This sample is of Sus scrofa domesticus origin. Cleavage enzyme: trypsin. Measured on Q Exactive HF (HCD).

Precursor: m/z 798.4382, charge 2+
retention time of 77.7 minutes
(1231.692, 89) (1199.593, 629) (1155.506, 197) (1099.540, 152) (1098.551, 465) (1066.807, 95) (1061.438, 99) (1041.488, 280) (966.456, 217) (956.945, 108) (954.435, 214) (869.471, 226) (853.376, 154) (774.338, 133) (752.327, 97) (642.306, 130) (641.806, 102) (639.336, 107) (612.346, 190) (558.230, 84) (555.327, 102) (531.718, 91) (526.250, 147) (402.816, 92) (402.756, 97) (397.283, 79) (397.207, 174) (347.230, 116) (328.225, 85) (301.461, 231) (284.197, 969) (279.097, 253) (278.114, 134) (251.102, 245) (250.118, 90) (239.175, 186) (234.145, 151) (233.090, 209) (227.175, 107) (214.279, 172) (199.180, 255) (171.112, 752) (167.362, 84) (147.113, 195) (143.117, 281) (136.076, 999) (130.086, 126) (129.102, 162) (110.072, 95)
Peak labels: 147.113 = y1; 234.145 = y2; 347.230 = y3; 555.327 = y5; 612.346 = y6; 869.471 = y9; 1098.551 = y12; 1199.593 = y13; 171.112 = b2; 284.197 = b3; 397.283 = b4; 129.102 = y1-H2O; 130.086 = y1-NH3; 143.117 = a2; 199.180 = int(LI-CO); 227.175 = int(LI); 328.225 = int(LIT); 110.072 = imm H
Call: AVLITGGDSGIGHALSK
Est. probability: 0.99
Next best: none
Formula: C69H118N20O23
Theoretical neutral mass: 1594.8679 Da
Error: -3.8 ppm
Measured neutral mass: 1594.862 Da
Likely co-fragmented peptide: YDYNSGEELESYK/2 at m/z 798.83, with 279.097 = b2; 397.207 = y3; 526.250 = y4; 639.336 = y5; 954.435 = y8